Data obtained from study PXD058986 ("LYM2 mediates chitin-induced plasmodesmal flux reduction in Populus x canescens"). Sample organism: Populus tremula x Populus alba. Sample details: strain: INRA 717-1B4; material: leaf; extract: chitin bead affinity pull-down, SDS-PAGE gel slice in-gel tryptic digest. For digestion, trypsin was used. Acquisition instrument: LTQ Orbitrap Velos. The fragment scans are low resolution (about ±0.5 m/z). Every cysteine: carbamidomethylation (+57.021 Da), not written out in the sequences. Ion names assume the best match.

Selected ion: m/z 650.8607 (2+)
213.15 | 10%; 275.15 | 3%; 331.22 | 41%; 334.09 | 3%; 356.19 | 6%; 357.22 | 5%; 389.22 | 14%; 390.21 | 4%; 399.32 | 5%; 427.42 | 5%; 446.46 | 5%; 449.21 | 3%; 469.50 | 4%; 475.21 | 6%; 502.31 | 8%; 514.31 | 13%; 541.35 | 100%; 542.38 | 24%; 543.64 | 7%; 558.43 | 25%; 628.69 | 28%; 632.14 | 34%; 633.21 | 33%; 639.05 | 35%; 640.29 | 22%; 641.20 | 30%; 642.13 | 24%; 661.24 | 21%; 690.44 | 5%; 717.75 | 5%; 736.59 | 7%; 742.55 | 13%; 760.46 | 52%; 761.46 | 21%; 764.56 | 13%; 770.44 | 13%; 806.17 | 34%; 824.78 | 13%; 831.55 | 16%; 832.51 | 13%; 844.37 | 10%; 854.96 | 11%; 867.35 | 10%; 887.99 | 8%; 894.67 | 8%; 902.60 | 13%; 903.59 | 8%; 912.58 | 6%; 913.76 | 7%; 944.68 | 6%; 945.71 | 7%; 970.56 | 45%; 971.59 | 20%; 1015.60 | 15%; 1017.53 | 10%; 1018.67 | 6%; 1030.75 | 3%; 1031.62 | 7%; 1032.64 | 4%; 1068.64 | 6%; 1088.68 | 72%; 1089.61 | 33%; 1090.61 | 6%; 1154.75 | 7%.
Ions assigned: 213.15 (b2), 331.22 (y3), 399.32 (b4), 427.42 (y4-NH3), 514.31 (b5), 541.35 (y5), 542.38 (y5 isotope), 661.24 (b6), 742.55 (b7-H2O), 760.46 (b7), 761.46 (b7 isotope), 770.44 (y7-NH3), 902.60 (y8), 903.59 (y8 isotope), 970.56 (b9), 971.59 (b9 isotope), 1017.53 (y9), 1018.67 (y9 isotope), 1088.68 (y10), 1089.61 (y10 isotope), 1154.75 (b11)
Rank 1: LVADDFVPLPSK
Reliability: almost certain
Mods: none
Calculated mass: 1299.7075 Da
Matched intensity: 51%
Measured neutral mass: 1299.707 Da
Residues the ladder does not order: L1-V2, P8-L9, P10-S11